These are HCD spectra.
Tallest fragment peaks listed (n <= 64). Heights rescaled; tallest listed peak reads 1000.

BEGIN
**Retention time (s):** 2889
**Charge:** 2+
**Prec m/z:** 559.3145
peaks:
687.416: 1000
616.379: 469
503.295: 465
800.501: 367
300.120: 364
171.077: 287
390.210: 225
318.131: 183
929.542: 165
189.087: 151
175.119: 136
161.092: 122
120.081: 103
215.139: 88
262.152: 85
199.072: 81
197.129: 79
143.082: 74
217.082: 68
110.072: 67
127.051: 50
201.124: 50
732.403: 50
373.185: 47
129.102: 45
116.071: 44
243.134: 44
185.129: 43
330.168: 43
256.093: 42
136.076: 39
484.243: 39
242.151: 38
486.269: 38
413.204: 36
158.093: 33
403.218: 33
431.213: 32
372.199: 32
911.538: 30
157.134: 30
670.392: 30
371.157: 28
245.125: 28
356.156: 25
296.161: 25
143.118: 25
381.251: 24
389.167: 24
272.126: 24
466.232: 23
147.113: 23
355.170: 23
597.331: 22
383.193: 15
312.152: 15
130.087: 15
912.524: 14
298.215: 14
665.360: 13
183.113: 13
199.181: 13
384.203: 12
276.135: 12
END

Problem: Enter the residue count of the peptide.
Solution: Its length is 10 residues.

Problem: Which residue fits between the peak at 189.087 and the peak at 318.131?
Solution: The spacing of 129.044 matches glutamate (E), whose residue mass is 129.043.

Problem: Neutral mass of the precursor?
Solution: The calculation (m/z − 1.00728) × 2 returns 1116.614 Da.

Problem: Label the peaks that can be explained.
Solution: 157.134 -> internal-IA-CO | 158.093 -> y1-NH3 | 161.092 -> a2 | 171.077 -> b2-H2O | 175.119 -> y1 | 185.129 -> internal-IA | 189.087 -> b2 | 199.072 -> internal-SE-H2O | 215.139 -> internal-EI-CO | 217.082 -> internal-SE | 242.151 -> internal-LQ | 243.134 -> internal-EI | 245.125 -> y2-NH3 | 262.152 -> y2 | 298.215 -> internal-IAL | 300.120 -> b3-H2O | 318.131 -> b3 | 330.168 -> internal-SEI | 372.199 -> y3-H2O | 373.185 -> y3-NH3 | 390.210 -> y3 | 403.218 -> a4 | 413.204 -> b4-H2O | 431.213 -> b4 | 484.243 -> b5-H2O | 486.269 -> y4-NH3 | 503.295 -> y4 | 597.331 -> b6-H2O | 616.379 -> y5 | 670.392 -> y6-NH3 | 687.416 -> y6 | 800.501 -> y7 | 911.538 -> y8-H2O | 912.524 -> y8-NH3 | 929.542 -> y8

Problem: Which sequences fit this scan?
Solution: TSEIALLQSR, firm

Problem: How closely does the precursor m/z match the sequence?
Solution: The theoretical m/z is 559.3142, which gives an error of +0.5 ppm.

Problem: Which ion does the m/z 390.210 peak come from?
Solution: Identity of m/z 390.210: y3 - the last 3 residues (QSR), charge 1+.

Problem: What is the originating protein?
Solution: Dolichyl-diphosphooligosaccharide--protein glycosyltransferase subunit 1 (RPN1, P04843), residues 527 to 536.